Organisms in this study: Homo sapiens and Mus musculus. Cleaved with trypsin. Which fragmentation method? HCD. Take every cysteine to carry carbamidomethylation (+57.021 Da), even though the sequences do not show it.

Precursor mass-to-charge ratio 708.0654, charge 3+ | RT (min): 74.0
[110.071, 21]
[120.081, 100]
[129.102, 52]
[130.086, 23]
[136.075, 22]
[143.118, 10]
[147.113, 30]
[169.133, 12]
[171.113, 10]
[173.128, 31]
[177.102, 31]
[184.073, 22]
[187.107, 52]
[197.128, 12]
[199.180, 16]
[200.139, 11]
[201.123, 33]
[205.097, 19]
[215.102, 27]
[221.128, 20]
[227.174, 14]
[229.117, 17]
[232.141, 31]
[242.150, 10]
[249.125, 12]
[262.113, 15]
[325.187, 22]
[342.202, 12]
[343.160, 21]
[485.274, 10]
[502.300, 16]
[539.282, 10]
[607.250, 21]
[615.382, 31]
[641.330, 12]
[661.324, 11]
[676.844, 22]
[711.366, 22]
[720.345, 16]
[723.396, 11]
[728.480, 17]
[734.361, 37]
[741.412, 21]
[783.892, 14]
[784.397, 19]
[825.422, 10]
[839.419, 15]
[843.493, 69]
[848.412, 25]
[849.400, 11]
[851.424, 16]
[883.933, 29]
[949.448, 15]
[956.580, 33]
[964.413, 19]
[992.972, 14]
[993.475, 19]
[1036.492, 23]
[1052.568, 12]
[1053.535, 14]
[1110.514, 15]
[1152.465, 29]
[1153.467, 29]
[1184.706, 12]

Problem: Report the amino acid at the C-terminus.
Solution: K, lysine.

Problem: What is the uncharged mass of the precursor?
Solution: It is 2121.174 Da, since (m/z − 1.00728) × 3 gives that value.

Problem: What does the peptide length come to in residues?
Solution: It contains 19 residues.

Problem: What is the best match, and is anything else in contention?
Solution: DVQPVQTGLDLLDILQQVK (secure)

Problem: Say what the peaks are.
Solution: 843.493 [y7]; 187.107 [a2]; 129.102 [y1-18]; 956.580 [y8]; 615.382 [y5]; 147.113 [y1]; 215.102 [b2]; 1036.492 [b10-17]; 130.086 [y1-17]; 325.187 [int VQP]; 343.160 [b3]; 728.480 [y6]; 502.300 [y4]; 1053.535 [b10]; 342.202 [int LDL]; 1184.706 [y10]; 539.282 [b5]; 485.274 [y4-17]; 825.422 [b8]

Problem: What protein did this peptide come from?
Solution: 2',3'-cyclic-nucleotide 3'-phosphodiesterase (Cnp, P16330, Mus musculus), residues 337 to 355.

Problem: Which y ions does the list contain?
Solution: y1, y4, y5, y6, y7, y8 and y10.

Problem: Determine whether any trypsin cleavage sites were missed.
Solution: Count: 0.

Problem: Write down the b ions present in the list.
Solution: b2, b3, b5, b8 and b10.